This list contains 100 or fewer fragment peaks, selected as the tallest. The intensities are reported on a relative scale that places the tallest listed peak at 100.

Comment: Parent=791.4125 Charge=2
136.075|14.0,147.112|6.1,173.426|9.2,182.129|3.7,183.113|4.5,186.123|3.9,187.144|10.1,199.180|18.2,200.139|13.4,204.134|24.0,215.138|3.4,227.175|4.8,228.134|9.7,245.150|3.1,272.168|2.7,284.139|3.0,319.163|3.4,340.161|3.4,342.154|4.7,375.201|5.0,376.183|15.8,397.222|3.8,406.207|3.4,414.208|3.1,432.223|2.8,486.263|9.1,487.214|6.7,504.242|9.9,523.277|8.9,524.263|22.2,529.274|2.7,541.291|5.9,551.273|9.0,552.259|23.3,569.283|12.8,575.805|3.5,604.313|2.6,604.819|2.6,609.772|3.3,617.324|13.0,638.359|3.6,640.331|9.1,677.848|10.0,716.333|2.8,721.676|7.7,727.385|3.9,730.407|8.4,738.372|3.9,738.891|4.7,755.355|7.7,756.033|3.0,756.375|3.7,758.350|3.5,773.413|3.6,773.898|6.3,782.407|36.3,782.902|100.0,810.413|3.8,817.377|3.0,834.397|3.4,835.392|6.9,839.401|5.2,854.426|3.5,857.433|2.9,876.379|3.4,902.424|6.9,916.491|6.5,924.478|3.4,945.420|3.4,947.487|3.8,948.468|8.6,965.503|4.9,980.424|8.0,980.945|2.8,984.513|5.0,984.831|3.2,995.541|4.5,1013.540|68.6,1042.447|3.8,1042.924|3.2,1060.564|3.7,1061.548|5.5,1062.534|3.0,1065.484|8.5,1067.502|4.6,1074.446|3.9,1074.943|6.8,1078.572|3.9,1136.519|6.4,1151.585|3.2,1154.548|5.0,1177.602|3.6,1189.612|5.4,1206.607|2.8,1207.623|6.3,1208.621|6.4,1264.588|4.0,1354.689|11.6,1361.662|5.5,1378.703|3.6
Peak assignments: y1 147.112, y2 204.134, y3 319.163, y4 376.183, y5 504.242, y6 617.324, y7 730.407, y8 916.491, y9 1013.540, y10++ 575.805, y11 1207.623, y11++ 604.313, y12 1354.689, y12++ 677.848, y13++ 727.385, b2 228.134, b3 375.201, b4 432.223, b5 569.283, b8 965.503, b9 1078.572, b12 1378.703, y2-H2O 186.123, y5-NH3 487.214, y9-H2O 995.541, b4-H2O 414.208, b5-H2O 551.273, b5-NH3 552.259, b7-H2O 834.397, b7-NH3 835.392, b8-H2O 947.487, b8-NH3 948.468, b9-H2O 1060.564, b9-NH3 1061.548, b10-NH3 1189.612, b12-NH3 1361.662, a2 200.139, a5 541.291, parent-H2O++ 782.407, parent-NH3++ 782.902, int(LL-CO) 199.180, int(LL) 227.175, int(PW) 284.139, int(FGH) 342.154, int(PWL) 397.222, y11++ isotope 604.819, y11 isotope 1208.621
ID: QVFGHPWLLQGDGK (0.99)
Modifications: none; Formula: C74H108N20O19; Share of listed intensity explained: 66%; Backbone bonds with an ion: 13 of 13; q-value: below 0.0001; Stretches of unproven order: none

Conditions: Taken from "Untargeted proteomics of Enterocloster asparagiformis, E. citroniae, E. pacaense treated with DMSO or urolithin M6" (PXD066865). Recorded for this sample: material: cell lysate; treatment: vehicle (DMSO); time: 4 h. Proteins were digested with trypsin. The mass spectrometer used for acquisition was Orbitrap Fusion.